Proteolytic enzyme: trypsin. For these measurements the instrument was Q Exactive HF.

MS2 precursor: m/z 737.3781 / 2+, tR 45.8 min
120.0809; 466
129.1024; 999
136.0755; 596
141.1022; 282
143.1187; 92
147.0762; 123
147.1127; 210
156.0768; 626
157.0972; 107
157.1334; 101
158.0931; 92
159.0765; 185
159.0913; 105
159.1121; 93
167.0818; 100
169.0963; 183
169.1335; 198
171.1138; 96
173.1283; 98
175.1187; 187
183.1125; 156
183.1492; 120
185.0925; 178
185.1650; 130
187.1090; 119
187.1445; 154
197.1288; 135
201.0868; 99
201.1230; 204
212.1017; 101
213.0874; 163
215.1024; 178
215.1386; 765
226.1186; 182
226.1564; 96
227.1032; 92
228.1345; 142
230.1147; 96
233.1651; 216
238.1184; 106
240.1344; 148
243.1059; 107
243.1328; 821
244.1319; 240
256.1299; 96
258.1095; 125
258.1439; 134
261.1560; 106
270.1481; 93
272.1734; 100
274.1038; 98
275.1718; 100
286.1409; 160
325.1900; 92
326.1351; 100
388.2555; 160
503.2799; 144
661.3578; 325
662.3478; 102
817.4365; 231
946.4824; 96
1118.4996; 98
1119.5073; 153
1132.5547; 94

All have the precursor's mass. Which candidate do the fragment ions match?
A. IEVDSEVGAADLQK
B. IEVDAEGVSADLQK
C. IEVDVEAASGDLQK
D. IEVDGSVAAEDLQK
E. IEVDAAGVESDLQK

B (IEVDAEGVSADLQK). Matching the b and y ions to the spectrum gives 6 for A, 9 for B, 6 for C, 6 for D and 7 for E.

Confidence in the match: 0.99
Ion assignments:
y1-H2O: 129.1024
y1: 147.1127
a2: 215.1386
b2: 243.1328
internal-AEG: 258.1095
y2-NH3: 258.1439
internal-SAD: 274.1038
y2: 275.1718
internal-VDA: 286.1409
y3: 388.2555
y4: 503.2799
y6: 661.3578
y8: 817.4365
y9: 946.4824
y11: 1132.5547